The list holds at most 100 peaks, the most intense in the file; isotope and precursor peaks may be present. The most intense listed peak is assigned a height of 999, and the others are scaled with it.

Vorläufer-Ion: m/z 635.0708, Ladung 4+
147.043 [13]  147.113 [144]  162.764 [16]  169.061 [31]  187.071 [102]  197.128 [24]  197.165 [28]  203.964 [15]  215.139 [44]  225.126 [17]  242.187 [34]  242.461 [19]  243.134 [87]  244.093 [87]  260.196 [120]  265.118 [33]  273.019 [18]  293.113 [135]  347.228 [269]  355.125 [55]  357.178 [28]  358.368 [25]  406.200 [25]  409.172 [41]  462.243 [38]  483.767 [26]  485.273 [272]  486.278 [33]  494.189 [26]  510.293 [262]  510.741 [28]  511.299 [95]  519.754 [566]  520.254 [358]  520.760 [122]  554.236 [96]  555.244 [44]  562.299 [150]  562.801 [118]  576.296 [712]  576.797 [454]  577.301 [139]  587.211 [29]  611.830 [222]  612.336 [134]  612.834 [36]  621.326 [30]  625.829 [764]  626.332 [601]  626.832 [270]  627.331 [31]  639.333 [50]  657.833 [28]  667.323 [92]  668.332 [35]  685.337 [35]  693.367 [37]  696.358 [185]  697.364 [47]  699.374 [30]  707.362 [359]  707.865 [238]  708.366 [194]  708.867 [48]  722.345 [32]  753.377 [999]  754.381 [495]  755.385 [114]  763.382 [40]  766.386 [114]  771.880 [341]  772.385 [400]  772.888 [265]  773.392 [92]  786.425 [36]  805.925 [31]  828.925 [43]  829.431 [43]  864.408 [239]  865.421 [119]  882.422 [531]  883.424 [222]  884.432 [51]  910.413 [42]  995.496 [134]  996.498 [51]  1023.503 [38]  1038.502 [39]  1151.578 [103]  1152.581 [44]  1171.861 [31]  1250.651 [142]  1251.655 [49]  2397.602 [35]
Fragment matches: 147.113 y1, 260.196 y2, 347.228 y3, 510.293 y4, 639.333 y5, 696.358 y6, 753.377 y7, 882.422 y8, 995.496 y9, 242.187 b2, 485.273 b4, 786.425 b7, 462.243 b8++, 1038.502 b9, 519.754 b9++, 1151.578 b10, 576.296 b10++, 1250.651 b11, 625.829 b11++, 707.362 b12++, 771.880 b13++, 621.326 y5-H2O, 864.408 y8-H2O, 685.337 y12-NH3++, 510.741 b9-H2O++, 169.061 int. EG-H2O, 187.071 int. EG, 215.139 int. EL-CO, 225.126 int. EL-H2O, 243.134 int. EL, 244.093 int. QD, 265.118 int. YE-CO, 293.113 int. YE, 357.178 int. LQD, 406.200 int. YEL, 554.236 int. PFGHD, 667.323 int. PFGHDL, 486.278 b4 iso1, 511.299 y4 iso1, 520.254 b9++ iso1, 520.760 b9++ iso2, 555.244 int. PFGHD iso1, 576.797 b10++ iso1, 577.301 b10++ iso2, 626.332 b11++ iso1, 626.832 b11++ iso2, 627.331 b11++ iso3, 668.332 int. PFGHDL iso1, 697.364 y6 iso1, 707.865 b12++ iso1, 708.366 b12++ iso2, 708.867 b12++ iso3, 754.381 y7 iso1, 755.385 y7 iso2, 772.385 b13++ iso1, 772.888 b13++ iso2, 773.392 b13++ iso3, 883.424 y8 iso1, 884.432 y8 iso2, 996.498 y9 iso1, 1152.581 b10 iso1, 1251.655 b11 iso1
Match: KLQDPFGHDLVYELEGGEYSLK (confidence 99%)
PTMs: none
Molecular formula: C116H173N27O37
Monoisotopic mass: 2536.2486 Da
Mass error: +2.2 ppm
Backbone bonds with an ion: 17 of 21
Protein: Type II secretion system core protein G (B9G79_10910, A0A1Z3N999)
Protein positions: 92-113
Species: Bdellovibrio bacteriovorus
Residues the ladder does not order: K1-L2, Q3-D4, P5-G7

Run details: Recorded for this sample: organism: Bdellovibrio bacteriovorus; material: cells; extract: whole cell extract; method: Q Exactive, HCD, 120 min gradient. Enzyme used for proteolysis: trypsin. The method of fragmentation was HCD.